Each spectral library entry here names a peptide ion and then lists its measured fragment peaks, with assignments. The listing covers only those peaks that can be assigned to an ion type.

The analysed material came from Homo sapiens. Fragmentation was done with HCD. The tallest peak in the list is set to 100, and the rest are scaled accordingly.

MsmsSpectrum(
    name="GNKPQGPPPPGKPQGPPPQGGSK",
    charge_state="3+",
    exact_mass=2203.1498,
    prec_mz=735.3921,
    ions=[
    (129.1025,100,"y1-H2O"),
    (953.0033,66,"y20^2+"),
    (1049.5377,58,"y11"),
    (525.2734,51,"b5"),
    (226.1190,48,"PQ internal"),
    (824.4266,43,"y9"),
    (283.1405,39,"b3-NH3"),
    (811.9366,38,"y17^2+"),
    (840.4478,38,"y18^2+"),
    (763.4100,31,"y16^2+"),
    (767.4043,29,"y8"),
    (1155.6270,27,"b12"),
    (714.8829,25,"y15^2+"),
    (1428.7609,15,"y15"),
    (670.3525,15,"y7"),
    (678.3705,13,"y21^3+"),
    (635.6706,13,"y20^3+"),
    (283.1771,13,"PGK internal"),
    (380.2285,13,"PPGK internal"),
    (477.2831,13,"PPPGK internal"),
    (582.3006,12,"b6"),
    (729.7156,12,"parent-NH3^3+"),
    (282.1562,11,"b3-H2O"),
    (1331.7126,11,"y14"),
    (1525.8160,11,"y16"),
    (895.9637,10,"y19-NH3^2+"),
    (155.0816,10,"GP internal"),
    (380.1944,10,"b4-NH3"),
    (1027.5310,9,"b11"),
    (573.2994,9,"y6"),
    (127.0869,9,"GP-CO internal"),
    (198.1240,8,"PQ-CO internal"),
    (944.4917,8,"y20-NH3^2+"),
    (666.3566,7,"y14^2+"),
    (516.7609,7,"y11-NH3^2+"),
    (348.1883,7,"y4"),
    (873.4592,7,"b9"),
    (1138.6013,7,"b12-NH3"),
    (147.1129,6,"y1"),
    (477.2466,5,"b10-NH3^2+"),
    (943.9974,5,"y20-H2O^2+"),
    (776.4058,5,"b8"),
    (1234.6539,5,"y13"),
    (397.2202,5,"b4"),
    (952.4833,5,"y10"),
    (252.1347,5,"GPP internal"),
    (291.1666,4,"y3"),
    (679.3550,4,"b7"),
    (195.1131,4,"PP internal"),
    (234.1447,4,"y2"),
    (384.2081,3,"y8^2+")
]
)
Confidence: 99%

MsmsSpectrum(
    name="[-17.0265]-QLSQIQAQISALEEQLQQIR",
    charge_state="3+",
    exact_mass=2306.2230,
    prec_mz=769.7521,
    ions=[
    (1043.5490,100,"y8"),
    (544.3206,87,"y4"),
    (440.2144,83,"b4"),
    (914.5063,78,"y7"),
    (553.2988,73,"b5"),
    (785.4631,60,"y6"),
    (175.1193,59,"y1"),
    (657.4056,59,"y5"),
    (216.0983,59,"SQ internal"),
    (1314.7035,56,"y11"),
    (416.2623,54,"y3"),
    (752.3943,53,"b7"),
    (422.2036,48,"b4-H2O"),
    (1156.6323,43,"y9"),
    (198.0877,37,"SQ-H2O internal"),
    (288.2036,35,"y2"),
    (1227.6718,28,"y10"),
    (993.5379,28,"b9"),
    (525.3039,28,"a5"),
    (329.1830,25,"LSQ internal"),
    (200.1033,24,"QA internal"),
    (311.1721,24,"LSQ-H2O internal"),
    (312.1559,23,"b3"),
    (242.1500,23,"QI internal"),
    (101.0715,22,"Imm-Q"),
    (328.1619,22,"QAQ internal"),
    (284.1609,19,"a3"),
    (225.1238,19,"b2"),
    (681.3579,18,"b6"),
    (197.1289,17,"a2"),
    (1026.5299,17,"y8-NH3"),
    (1427.7867,16,"y12"),
    (441.2470,16,"QIQA internal"),
    (243.1347,14,"LE internal"),
    (880.4539,13,"b8"),
    (1025.5385,12,"y8-H2O"),
    (868.9678,12,"y15-H2O^2+"),
    (897.4813,11,"y7-NH3"),
    (294.1454,10,"b3-H2O"),
    (735.3715,9,"b7-NH3"),
    (214.1558,9,"QI-CO internal"),
    (313.1871,9,"IQA internal"),
    (272.1604,9,"ISA internal"),
    (527.2954,8,"y4-NH3"),
    (896.4927,8,"y7-H2O"),
    (412.2203,8,"a4"),
    (102.0555,8,"Imm-E"),
    (370.2093,7,"QIQ internal"),
    (254.1505,7,"ISA-H2O internal")
]
)
Confidence: 99%

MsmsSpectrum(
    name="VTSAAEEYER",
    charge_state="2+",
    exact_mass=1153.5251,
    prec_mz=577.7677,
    ions=[
    (954.4120,100,"y8"),
    (796.3459,81,"y6"),
    (725.3054,80,"y5"),
    (173.1280,56,"a2"),
    (596.2618,42,"y4"),
    (201.1226,40,"b2"),
    (467.2234,32,"y3"),
    (867.3775,30,"y7"),
    (183.1124,24,"b2-H2O"),
    (175.1189,22,"y1"),
    (1055.4655,17,"y9"),
    (131.0813,14,"SA-CO internal"),
    (242.1128,14,"TSA-H2O internal"),
    (270.1443,13,"b3-H2O"),
    (159.0758,12,"SA internal"),
    (201.0863,5,"AE internal"),
    (468.7071,5,"y8-H2O^2+"),
    (341.1810,5,"b4-H2O"),
    (158.0923,5,"y1-NH3"),
    (707.2914,4,"y5-H2O"),
    (331.1584,4,"TSAA internal"),
    (173.0920,4,"AE-CO internal"),
    (260.1221,3,"TSA internal")
]
)
Confidence: 99%